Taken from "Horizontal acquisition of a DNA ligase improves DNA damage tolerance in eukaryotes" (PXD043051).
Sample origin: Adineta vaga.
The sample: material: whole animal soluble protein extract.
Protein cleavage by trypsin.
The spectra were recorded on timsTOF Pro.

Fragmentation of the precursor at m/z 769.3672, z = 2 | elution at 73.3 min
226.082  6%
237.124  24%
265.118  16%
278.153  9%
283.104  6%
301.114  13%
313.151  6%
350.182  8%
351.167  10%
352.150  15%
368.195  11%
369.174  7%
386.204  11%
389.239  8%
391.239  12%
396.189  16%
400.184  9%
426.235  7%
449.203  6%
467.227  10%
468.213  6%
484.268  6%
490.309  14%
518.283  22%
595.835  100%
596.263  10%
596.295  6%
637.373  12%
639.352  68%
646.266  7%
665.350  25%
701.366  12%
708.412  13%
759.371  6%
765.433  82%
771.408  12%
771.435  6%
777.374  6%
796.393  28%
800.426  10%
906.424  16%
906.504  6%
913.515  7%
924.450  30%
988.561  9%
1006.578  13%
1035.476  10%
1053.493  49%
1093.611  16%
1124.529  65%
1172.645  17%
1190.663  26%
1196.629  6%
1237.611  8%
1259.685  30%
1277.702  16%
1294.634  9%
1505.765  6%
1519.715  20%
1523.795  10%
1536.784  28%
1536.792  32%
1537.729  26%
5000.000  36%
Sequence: ENGLAEQMFEELK
Confidence: 0.99
Molecular formula: C66H104N16O24S
Calculated monoisotopic mass: 1536.7130 Da
Backbone bonds with an ion: 9 of 12
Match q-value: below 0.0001
Residues the ladder does not order: E1-N2, E11-K13
Fragment ions:
226.082  6% b2-H2O
237.124  24% ?
265.118  16% ?
278.153  9% ?
283.104  6% b3-H2O
301.114  13% b3
313.151  6% ?
350.182  8% ?
351.167  10% ?
352.150  15% ?
368.195  11% ?
369.174  7% ?
386.204  11% ?
389.239  8% y3
391.239  12% ?
396.189  16% b4-H2O
400.184  9% ?
426.235  7% ?
449.203  6% ?
467.227  10% b5-H2O
468.213  6% b5-NH3
484.268  6% ?
490.309  14% ?
518.283  22% y4
595.835  100% ?
596.263  10% b6-H2O
596.295  6% ?
637.373  12% ?
639.352  68% ?
646.266  7% ?
665.350  25% y5
701.366  12% ?
708.412  13% ?
759.371  6% ?
765.433  82% ?
771.408  12% ?
771.435  6% ?
777.374  6% ?
796.393  28% y6
800.426  10% ?
906.424  16% ?
906.504  6% ?
913.515  7% ?
924.450  30% y7
988.561  9% ?
1006.578  13% ?
1035.476  10% y8-H2O
1053.493  49% y8
1093.611  16% ?
1124.529  65% y9
1172.645  17% ?
1190.663  26% ?
1196.629  6% ?
1237.611  8% y10
1259.685  30% ?
1277.702  16% ?
1294.634  9% y11
1505.765  6% ?
1519.715  20% ?
1523.795  10% ?
1536.784  28% ?
1536.792  32% ?
1537.729  26% precursor
5000.000  36% ?